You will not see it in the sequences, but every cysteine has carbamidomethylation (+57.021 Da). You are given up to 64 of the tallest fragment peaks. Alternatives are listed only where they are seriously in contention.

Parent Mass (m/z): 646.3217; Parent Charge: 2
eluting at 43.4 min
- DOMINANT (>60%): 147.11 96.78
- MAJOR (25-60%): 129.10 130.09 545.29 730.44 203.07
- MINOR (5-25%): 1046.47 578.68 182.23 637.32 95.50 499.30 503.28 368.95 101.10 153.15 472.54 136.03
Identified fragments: y1-H2O = 129.10; y1-NH3 = 130.09; y1 = 147.11; b2 = 203.07; y5 = 503.28; y10^2+ = 545.29; p-H2O^2+ = 637.32; y7 = 730.44; b10 = 1046.47
First choice: SDETEKVADAVK
Estimated probability: 90%
Molecular formula: C53H90N14O23
Error: -1.1 ppm
Intensity explained: 58%

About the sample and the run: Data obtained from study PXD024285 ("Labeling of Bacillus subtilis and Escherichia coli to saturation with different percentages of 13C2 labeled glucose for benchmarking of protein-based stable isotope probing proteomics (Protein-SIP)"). Species listed for the study: Escherichia coli and Bacillus subtilis subsp. subtilis 6051-HGW. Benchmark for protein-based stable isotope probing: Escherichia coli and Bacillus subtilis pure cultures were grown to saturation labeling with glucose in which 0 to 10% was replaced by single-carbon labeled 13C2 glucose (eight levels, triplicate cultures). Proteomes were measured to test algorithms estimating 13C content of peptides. Recorded for this sample: strain: ATCC 6051; material: cells; medium: Bacillus minimal medium with glucose; treatment: glucose-2-13C labeling; dose: 0% 13C2 glucose (natural abundance). Digestion: trypsin. Precursors were fragmented using HCD; instrument: Q Exactive Plus.